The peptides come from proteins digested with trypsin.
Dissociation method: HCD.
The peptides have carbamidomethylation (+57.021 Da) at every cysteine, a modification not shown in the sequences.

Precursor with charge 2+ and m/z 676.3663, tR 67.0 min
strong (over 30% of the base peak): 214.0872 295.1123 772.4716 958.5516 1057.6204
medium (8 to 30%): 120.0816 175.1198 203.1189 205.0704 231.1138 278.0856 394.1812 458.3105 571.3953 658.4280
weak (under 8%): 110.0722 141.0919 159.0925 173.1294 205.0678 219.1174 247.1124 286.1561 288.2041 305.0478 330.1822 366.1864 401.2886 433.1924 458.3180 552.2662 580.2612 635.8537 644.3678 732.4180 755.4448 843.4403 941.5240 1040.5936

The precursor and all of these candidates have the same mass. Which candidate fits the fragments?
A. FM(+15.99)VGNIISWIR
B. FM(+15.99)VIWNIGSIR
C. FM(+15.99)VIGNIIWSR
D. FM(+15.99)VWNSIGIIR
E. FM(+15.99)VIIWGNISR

Answer: D

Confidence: near certain
Peak labels:
958.55	y8
1057.62	y9
295.11	b2
772.47	y7
394.18	b3
120.08	imm(F)
658.43	y6
458.31	y4
571.40	y5
231.11	b2-CH4SO
175.12	y1
288.20	y2
330.18	b3-CH4SO
219.12	int M(+15.99)V-CO
159.09	imm(W)
941.52	y8-NH3
580.26	b4
1040.59	y9-NH3
401.29	y3
755.44	y7-NH3
433.19	int M(+15.99)VW
644.37	prec-CH4SO^2
286.16	int VW
247.11	int M(+15.99)V
366.19	a3
552.27	a4